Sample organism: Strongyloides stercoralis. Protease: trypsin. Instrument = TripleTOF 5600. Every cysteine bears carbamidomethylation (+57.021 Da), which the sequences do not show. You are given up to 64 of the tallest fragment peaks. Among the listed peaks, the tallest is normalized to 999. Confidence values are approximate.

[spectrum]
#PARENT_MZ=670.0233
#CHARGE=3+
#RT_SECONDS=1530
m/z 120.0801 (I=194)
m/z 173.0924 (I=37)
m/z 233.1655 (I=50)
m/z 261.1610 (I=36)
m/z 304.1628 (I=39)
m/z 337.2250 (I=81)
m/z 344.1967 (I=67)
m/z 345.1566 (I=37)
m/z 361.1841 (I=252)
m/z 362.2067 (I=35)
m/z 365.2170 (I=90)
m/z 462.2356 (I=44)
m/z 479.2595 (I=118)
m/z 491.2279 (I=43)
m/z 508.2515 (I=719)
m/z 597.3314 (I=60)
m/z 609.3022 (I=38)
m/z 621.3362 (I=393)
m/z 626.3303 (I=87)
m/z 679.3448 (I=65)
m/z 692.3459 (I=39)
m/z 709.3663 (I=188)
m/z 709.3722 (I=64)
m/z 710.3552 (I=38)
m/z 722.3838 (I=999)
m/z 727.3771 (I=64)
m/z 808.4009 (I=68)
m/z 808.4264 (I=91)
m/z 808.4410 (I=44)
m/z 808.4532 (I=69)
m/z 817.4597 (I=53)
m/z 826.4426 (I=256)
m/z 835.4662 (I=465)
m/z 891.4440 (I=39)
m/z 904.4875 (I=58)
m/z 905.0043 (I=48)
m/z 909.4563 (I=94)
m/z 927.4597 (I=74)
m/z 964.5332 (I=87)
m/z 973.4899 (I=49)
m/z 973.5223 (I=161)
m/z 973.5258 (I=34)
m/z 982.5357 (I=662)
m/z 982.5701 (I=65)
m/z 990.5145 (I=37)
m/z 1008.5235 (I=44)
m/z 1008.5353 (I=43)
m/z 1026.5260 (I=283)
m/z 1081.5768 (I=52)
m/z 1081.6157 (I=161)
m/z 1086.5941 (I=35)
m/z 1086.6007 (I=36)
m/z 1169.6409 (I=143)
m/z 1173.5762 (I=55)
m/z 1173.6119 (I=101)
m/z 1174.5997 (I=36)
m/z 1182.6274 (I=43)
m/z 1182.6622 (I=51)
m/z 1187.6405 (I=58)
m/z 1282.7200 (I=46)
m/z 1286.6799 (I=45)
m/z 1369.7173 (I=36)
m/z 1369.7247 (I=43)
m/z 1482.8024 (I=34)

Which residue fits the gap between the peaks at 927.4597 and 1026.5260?
The spacing comes out at 99.0663. That corresponds to valine (V), residue mass 99.0684.

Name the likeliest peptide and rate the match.
#1 EAPGPINFTVFLTLFGER (prob. 0.99)

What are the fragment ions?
[(120.08, "imm(F)"), (173.09, "a2"), (233.17, "internal-FL-CO"), (261.16, "internal-FL"), (304.16, "y2"), (344.20, "internal-FLT-H2O"), (361.18, "y3"), (362.21, "internal-FLT"), (365.22, "internal-PGPI"), (462.24, "internal-NFTV"), (479.26, "internal-PGPIN"), (491.23, "y4-NH3"), (508.25, "y4"), (621.34, "y5"), (626.33, "internal-PGPINF"), (679.34, "b7"), (722.38, "y6"), (808.40, "b8-H2O"), (817.46, "y7-H2O"), (835.47, "y7"), (904.49, "y16++"), (909.46, "b9-H2O"), (927.46, "b9"), (964.53, "y8-H2O"), (982.54, "y8"), (1008.52, "b10-H2O"), (1026.53, "b10"), (1081.62, "y9"), (1182.66, "y10"), (1286.68, "b12"), (1369.72, "b13-H2O"), (1482.80, "b14-H2O")]

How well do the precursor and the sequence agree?
The calculated m/z equals 670.0228; accordingly, the error equals +0.8 ppm.